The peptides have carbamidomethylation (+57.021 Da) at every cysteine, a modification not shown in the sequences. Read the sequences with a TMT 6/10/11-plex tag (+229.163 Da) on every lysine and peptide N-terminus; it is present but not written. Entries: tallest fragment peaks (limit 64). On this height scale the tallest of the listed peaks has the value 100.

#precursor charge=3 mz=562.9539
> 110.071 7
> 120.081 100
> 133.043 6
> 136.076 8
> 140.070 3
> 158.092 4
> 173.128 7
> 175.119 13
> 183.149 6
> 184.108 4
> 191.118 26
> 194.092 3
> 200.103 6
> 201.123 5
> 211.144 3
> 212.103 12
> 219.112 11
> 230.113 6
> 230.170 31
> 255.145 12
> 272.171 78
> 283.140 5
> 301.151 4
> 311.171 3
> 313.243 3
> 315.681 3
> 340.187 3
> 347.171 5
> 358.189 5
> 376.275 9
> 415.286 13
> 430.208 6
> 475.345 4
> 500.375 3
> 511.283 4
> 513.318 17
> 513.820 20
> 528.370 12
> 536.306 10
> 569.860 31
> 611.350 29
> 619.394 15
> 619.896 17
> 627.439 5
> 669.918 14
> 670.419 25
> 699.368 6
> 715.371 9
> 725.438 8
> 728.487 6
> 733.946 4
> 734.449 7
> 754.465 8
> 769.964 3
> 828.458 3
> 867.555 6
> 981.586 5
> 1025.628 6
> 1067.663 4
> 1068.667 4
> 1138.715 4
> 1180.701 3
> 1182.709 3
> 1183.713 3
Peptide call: HSGFGLCYCK [99%]
Modifications: only the fixed ones
Chemical formula: C69[13C]8H117N17[15N]2O19S2
Calculated mass: 1685.8424 Da
Mass error: -1.5 ppm
Explained intensity: 28%
Cleavages seen: 6 of 9
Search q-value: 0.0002
Order taken from the database: H1-G3, F4-G5
Labelled peaks: {"y1": 376.275, "y2": 536.306, "y3": 699.368, "b3": 511.283, "b5": 715.371, "b5++": 358.189, "b6": 828.458, "immonium H": 110.071, "immonium F": 120.081, "immonium C(cam)": 133.043, "immonium Y": 136.076, "whole tag": 230.170}

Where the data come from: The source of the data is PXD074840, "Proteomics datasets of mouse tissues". Sample origin: Mus musculus. Conditions of this sample: strain: C57BL/6N; sex: male and female mixed in TMT set. The digest was prepared with trypsin. How were the spectra acquired? On Orbitrap Exploris 240, using HCD.